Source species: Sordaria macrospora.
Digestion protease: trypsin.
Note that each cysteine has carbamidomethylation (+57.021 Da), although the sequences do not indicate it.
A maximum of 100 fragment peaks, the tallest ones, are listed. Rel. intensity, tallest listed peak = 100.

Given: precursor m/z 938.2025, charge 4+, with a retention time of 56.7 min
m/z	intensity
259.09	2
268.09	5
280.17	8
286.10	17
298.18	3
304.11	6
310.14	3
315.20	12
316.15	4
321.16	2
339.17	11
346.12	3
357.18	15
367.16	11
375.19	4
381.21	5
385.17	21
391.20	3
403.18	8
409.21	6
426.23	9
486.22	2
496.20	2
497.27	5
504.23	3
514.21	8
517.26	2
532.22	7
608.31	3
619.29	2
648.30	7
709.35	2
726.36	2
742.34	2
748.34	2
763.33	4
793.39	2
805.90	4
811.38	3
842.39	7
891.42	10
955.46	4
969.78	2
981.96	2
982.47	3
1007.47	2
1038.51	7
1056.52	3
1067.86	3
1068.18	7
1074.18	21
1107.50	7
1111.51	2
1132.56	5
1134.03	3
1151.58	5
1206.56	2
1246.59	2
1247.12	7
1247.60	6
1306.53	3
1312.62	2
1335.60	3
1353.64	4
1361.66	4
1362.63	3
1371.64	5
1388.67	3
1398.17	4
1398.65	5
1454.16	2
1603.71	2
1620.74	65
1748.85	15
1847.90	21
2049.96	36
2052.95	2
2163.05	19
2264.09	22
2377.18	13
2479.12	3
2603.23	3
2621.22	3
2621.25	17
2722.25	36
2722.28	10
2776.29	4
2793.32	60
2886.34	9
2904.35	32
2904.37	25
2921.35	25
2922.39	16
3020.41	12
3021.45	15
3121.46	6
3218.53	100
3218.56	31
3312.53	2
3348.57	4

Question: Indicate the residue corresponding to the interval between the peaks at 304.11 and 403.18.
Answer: Difference 99.07, in line with valine (V) (residue mass 99.07).

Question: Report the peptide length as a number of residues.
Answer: It has 35 residues.

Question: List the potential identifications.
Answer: ESSVEPTVQATEDLTISDVKPSTEVTDKDMSDAPK
Chance of being right: 99%

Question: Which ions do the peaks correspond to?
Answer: [(315.20, "y3+"), (517.26, "y5+"), (648.30, "y6+"), (763.33, "y7+"), (891.42, "y8+"), (1107.50, "y10+"), (1206.56, "y11+"), (1335.60, "y12+"), (1620.74, "y15+"), (1748.85, "y16+"), (1847.90, "y17+"), (981.96, "y18++"), (2049.96, "y19+"), (2163.05, "y20+"), (2264.09, "y21+"), (2377.18, "y22+"), (1246.59, "y23++"), (2621.25, "y24+"), (2722.28, "y25+"), (1361.66, "y25++"), (2793.32, "y26+"), (3218.56, "y30+"), (304.11, "b3+"), (403.18, "b4+"), (532.22, "b5+"), (298.18, "y3-NH3+"), (1603.71, "y15-NH3+"), (2603.23, "y24-H2O+"), (2776.29, "y26-NH3+"), (2904.37, "y27-NH3+"), (286.10, "b3-H2O+"), (385.17, "b4-H2O+"), (514.21, "b5-H2O+"), (811.38, "b8-H2O+"), (1111.51, "b11-H2O+"), (1056.52, "b20-H2O++"), (375.19, "a4+"), (504.23, "a5+"), (316.15, "int(SVE)"), (346.12, "int(TED)"), (426.23, "int(PTVQ)"), (497.27, "int(PTVQA)")]